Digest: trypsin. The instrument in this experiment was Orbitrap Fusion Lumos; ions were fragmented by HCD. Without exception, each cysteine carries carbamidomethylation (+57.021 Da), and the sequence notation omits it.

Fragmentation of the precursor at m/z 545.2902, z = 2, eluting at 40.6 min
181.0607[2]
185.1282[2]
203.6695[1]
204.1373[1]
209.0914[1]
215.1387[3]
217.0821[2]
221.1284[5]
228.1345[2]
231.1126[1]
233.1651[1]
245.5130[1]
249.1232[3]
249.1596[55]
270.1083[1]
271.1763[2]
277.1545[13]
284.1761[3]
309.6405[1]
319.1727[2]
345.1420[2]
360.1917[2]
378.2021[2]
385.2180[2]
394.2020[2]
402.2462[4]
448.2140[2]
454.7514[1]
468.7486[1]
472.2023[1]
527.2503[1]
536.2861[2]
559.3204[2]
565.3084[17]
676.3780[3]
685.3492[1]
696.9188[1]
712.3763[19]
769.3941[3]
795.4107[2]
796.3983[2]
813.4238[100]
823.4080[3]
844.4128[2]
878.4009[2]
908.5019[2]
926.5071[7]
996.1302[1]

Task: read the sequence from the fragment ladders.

The precursor, m/z 545.2902 with charge state 2+, has neutral mass 1088.566 Da.

y ions read from the C-terminal end; the starting point is water plus a proton (19.018):
y? 402.2462: +383.2284 = an open gap
y? 565.3084: +163.0622 = Y
y? 712.3763: +147.0679 = F
y? 813.4238: +101.0475 = T
y? 926.5071: +113.0833 = L/I
Interval from the last y ion to the full peptide (MH+): 163.07 = Y

Start at 1.007 (a proton) and follow the b series from the N-terminus:
b2 277.1545: +276.1472 = possibly L/I + Y
b3 378.2021: +101.0476 = T

That gives YLTFY<383.2284>; these steps do not settle the rest. L stands for leucine or isoleucine, which have the same mass.

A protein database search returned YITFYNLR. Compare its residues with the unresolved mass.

- NLR: calculated 383.228, observed 383.2284
Peptide mass: 1088.565 Da (calculated).

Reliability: 0.99
Annotated peaks: 813.4238: y(6), 249.1596: a(2), 712.3763: y(5), 565.3084: y(4), 277.1545: b(2), 926.5071: y(7), 221.1284: internal TF-CO, 402.2462: y(3), 215.1387: internal IT, 249.1232: internal TF, 536.2861: p-H2O 2+, 360.1917: b(3)-H2O, 228.1345: internal NL, 378.2021: b(3), 385.2180: y(3)-NH3, 796.3983: y(6)-NH3, 908.5019: y(7)-H2O, 271.1763: y(2)-NH3, 795.4107: y(6)-H2O, 231.1126: internal TF-H2O, 454.7514: y(7)-H2O 2+